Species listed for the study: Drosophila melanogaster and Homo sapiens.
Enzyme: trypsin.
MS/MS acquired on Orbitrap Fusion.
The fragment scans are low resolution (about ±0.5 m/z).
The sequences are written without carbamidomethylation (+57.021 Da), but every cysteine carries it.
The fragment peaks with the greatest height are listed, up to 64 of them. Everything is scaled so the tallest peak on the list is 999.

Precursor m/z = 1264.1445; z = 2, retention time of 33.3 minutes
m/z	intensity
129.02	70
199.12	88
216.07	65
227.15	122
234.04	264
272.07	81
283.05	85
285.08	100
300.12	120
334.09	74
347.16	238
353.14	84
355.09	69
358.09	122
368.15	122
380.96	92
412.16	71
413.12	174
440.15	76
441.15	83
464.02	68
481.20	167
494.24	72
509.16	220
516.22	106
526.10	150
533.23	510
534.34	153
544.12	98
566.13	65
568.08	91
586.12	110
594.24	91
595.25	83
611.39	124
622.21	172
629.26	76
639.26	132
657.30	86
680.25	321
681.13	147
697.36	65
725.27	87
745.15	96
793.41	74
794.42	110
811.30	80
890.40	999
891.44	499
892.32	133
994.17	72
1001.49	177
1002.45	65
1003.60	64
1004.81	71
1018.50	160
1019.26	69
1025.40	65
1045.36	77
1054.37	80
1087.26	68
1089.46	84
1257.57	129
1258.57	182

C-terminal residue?
It is lysine (K).

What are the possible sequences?
1) ILQGNLGDENTDPAAQPLFWISK - 99%

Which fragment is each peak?
129.02 = y1-H2O | 199.12 = a2 | 216.07 = y2-H2O | 227.15 = b2 | 234.04 = y2 | 347.16 = y3 | 355.09 = b3 | 412.16 = b4 | 509.16 = b5-NH3 | 516.22 = y4-NH3 | 526.10 = b5 | 533.23 = y4 | 534.34 = y4 M+1 | 611.39 = a6 | 622.21 = b6-NH3 | 629.26 = y11++ | 639.26 = b6 | 680.25 = y5 | 681.13 = y5 M+1 | 794.42 = y14++ or b8-NH3 | 811.30 = b8 | 890.40 = y7 | 891.44 = y7 M+1 | 1001.49 = y8-NH3 or y18++ | 1018.50 = y8 | 1054.37 = b10 | 1089.46 = y9 | 1257.57 = y11

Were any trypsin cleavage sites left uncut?
Missed cleavages: none.

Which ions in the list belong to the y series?
y2, y3, y4, y5, y7, y8, y9 and y11.

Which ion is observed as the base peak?
That's y7 at m/z 890.40, in other words the last 7 residues (PLFWISK), charge 1+.